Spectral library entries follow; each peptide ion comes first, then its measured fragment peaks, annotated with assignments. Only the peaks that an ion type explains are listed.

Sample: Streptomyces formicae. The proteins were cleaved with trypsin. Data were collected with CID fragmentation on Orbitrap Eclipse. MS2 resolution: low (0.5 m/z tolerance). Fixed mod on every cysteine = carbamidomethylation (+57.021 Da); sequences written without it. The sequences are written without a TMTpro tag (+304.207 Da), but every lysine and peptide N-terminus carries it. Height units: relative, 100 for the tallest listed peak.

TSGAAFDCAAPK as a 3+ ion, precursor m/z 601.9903
(274.69 13) "y2^2"
(310.22 3) "y3^2"
(406.20 4) "b1"
(451.28 4) "y1"
(547.69 37) "y7-H2O^2"
(548.33 100) "y2"
(549.30 14) "y2+i"
(557.76 5) "b8^2"
(593.32 13) "b9^2 or a4"
(628.82 80) "b10^2"
(690.37 2) "y4"
(692.39 3) "b5"
(839.50 3) "b6"
(954.44 2) "b7"
(1185.47 2) "b9"
(1256.57 5) "b10"
(1257.56 2) "b10+i"
Confidence: 0.99

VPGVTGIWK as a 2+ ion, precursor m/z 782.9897
(376.25 8) "a1"
(404.27 41) "b1"
(451.33 7) "y1"
(581.46 11) "y8^2"
(637.42 12) "y2"
(638.40 1) "y2+i"
(657.40 4) "b4"
(758.55 2) "b5"
(773.91 3) "precursor-H2O^2"
(807.52 4) "y4"
(815.52 2) "b6"
(908.52 7) "y5"
(909.50 1) "y5+i"
(928.56 6) "b7"
(1114.66 4) "b8"
(1115.55 1) "b8+i"
(1161.72 100) "y8"
(1162.64 18) "y8+i"
Confidence: 0.99

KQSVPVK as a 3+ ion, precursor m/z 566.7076
(324.20 3) "y3^2"
(369.25 4) "b1^2"
(451.30 12) "y1"
(452.30 2) "y1+i"
(476.81 15) "b3^2"
(517.23 9) "b4-H2O^2"
(526.44 100) "b4^2"
(624.25 2) "b6^2"
(647.47 59) "y3"
(746.48 5) "y4"
(961.57 2) "y6"
(1051.54 3) "b4"
Confidence: 0.98

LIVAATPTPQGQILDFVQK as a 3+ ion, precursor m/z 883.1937
(386.88 8) "b5^2"
(451.34 35) "y1"
(531.38 9) "b2"
(562.32 18) "y2-NH3"
(579.26 44) "y2"
(678.44 32) "y3"
(772.61 46) "b5"
(788.97 39) "y11^2"
(797.91 37) "b13^2"
(825.46 19) "y4"
(845.70 17) "b14-H2O^2"
(854.85 14) "b14^2"
(873.48 30) "b6"
(902.96 11) "b15-H2O^2"
(911.87 7) "b15^2"
(938.45 15) "y14^2"
(940.39 29) "y5"
(952.54 14) "b7-H2O"
(976.45 14) "b16-H2O^2"
(985.54 22) "b16^2"
(1035.04 100) "b17^2"
(1071.64 56) "b8"
(1166.73 13) "y7"
(1351.75 10) "y9"
Confidence: 0.99

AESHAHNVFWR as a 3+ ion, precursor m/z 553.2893
(351.19 38) "b7^3"
(365.20 78) "b4^2"
(400.67 44) "b5^2"
(429.71 83) "y6^2"
(465.24 52) "y7^2"
(469.20 36) "b6^2"
(505.31 77) "b2"
(506.32 11) "b2+i"
(508.31 29) "y3"
(509.15 8) "y3+i"
(526.39 58) "b7^2"
(533.76 13) "y8^2"
(547.38 60) "precursor-H2O^3"
(568.20 6) "y9-H2O^2"
(574.30 9) "b3-H2O"
(575.92 31) "b8^2"
(577.31 100) "y9^2"
(592.33 30) "b3"
(607.31 34) "y4"
(608.34 7) "y4+i"
(649.31 17) "b9^2"
(701.33 8) "a4"
(721.41 87) "y5"
(722.36 24) "y5+i"
(729.36 42) "b4"
(730.32 7) "b4+i"
(742.31 19) "b10^2"
(800.43 53) "b5"
(801.42 11) "b5+i"
(858.42 71) "y6"
(859.45 30) "y6+i"
(929.44 28) "y7"
(930.51 11) "y7+i"
Confidence: 0.99

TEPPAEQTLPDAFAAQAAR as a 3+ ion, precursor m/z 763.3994
(317.16 4) "y3"
(445.22 7) "y4"
(509.23 17) "y10^2"
(516.27 7) "y5"
(535.24 8) "b2"
(579.76 26) "b8^2"
(587.32 5) "y6"
(627.32 93) "b9-H2O^2"
(636.32 17) "b9^2"
(800.42 4) "b5"
(851.44 4) "b13^2"
(922.46 4) "b15^2"
(929.47 5) "b6"
(930.45 3) "b6+i"
(1017.51 100) "y10"
(1022.47 11) "b17^2"
(1057.95 9) "b18^2"
(1140.53 3) "b8-H2O"
(1158.54 2) "b8"
(1271.68 18) "b9"
(1272.62 13) "b9+i"
Confidence: 0.99